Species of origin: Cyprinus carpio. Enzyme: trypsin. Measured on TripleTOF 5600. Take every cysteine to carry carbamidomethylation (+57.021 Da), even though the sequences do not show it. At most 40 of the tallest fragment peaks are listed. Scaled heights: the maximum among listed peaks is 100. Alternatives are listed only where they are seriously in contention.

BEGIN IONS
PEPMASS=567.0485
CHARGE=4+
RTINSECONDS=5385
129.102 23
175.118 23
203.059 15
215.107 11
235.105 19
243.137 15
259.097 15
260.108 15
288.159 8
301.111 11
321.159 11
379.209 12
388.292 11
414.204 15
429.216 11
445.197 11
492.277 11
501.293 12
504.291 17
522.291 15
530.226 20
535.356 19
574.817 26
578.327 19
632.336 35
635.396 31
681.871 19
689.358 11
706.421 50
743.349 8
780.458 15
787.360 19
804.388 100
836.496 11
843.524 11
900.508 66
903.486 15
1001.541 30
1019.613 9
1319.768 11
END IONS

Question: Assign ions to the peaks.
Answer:
- y1, 175.118
- y5, 635.396
- y6, 706.421
- y8, 900.508
- y9, 1001.541
- y10 2+, 574.817
- y11 2+, 632.336
- y12 2+, 681.871
- b4, 504.291
- b6, 689.358
- b7, 804.388
- y2-NH3, 321.159
- y9-H2O 2+, 492.277
- b7-NH3, 787.360
- GHAL internal, 379.209

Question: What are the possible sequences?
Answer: KFDLGQDVVDFTGHALALYR, probability 99%

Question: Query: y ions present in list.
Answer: y1, y5, y6, y8, y9, y10, y11 and y12.

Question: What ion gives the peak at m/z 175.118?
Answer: mz=175.118; ion=y1; description=the last residue (R), charge 1+

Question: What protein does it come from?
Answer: Rab GDP dissociation inhibitor (A0A8C2II97), residues 191 to 210 (other genes whose proteins hold it: 26).

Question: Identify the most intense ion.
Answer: m/z 804.388 is labelled b7, which refers to the first 7 residues (KFDLGQD), charge 1+.